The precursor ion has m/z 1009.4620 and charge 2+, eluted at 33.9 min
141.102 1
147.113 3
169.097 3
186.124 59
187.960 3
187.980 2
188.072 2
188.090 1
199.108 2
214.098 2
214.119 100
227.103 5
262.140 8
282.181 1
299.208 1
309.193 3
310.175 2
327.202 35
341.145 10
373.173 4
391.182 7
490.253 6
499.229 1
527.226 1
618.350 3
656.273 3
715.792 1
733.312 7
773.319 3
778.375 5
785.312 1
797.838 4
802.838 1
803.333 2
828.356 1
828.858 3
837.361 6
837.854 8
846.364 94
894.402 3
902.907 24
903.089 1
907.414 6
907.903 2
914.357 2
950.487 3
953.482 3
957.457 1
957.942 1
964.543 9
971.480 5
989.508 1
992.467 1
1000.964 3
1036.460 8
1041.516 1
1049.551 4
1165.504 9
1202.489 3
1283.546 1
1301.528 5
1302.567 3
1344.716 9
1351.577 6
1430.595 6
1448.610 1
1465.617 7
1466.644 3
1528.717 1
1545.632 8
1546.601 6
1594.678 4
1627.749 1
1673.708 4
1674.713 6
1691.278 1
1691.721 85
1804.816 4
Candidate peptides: {"NVIPENWEEEC[+57.0215]KVEDK": "99%"}
PTMs: carbamidomethylation on C11
Monoisotopic mass: 2016.9099 Da
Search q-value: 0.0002
Source protein: Acid phosphatase (PSYICH_LOCUS10481, A0A9P0D4T7)
Position in protein: 362-377
Taxon: Psylliodes chrysocephalus
Precursor neutral mass: 2016.909 Da
Order taken from the database: N1-V2
Ion assignments:
m/z 147.113: y1
m/z 186.124: a2
m/z 199.108: int(PE-CO)
m/z 214.119: b2
m/z 227.103: int(PE)
m/z 262.140: y2
m/z 299.208: a3
m/z 309.193: b3-H2O
m/z 310.175: b3-NH3
m/z 327.202: b3
m/z 341.145: int(PEN)
m/z 373.173: y3-H2O
m/z 391.182: y3
m/z 490.253: y4
m/z 527.226: int(PENW)
m/z 618.350: y5
m/z 733.312: y11 2+
m/z 778.375: y6
m/z 785.312: int(PENWEE)
m/z 797.838: y12 2+
m/z 837.361: y13-H2O 2+
m/z 837.854: y13-NH3 2+
m/z 846.364: y13 2+
m/z 894.402: y14-NH3 2+
m/z 902.907: y14 2+
m/z 907.414: y7
m/z 1036.460: y8
m/z 1165.504: y9
m/z 1351.577: y10
m/z 1448.610: y11-NH3
m/z 1465.617: y11
m/z 1594.678: y12
m/z 1627.749: b13
m/z 1673.708: y13-H2O
m/z 1674.713: y13-NH3
m/z 1691.721: y13
m/z 1804.816: y14

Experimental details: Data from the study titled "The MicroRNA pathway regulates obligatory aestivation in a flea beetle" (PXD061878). The sample comes from Psylliodes chrysocephalus. Digested with trypsin. MS/MS on Q Exactive, fragmentation by HCD.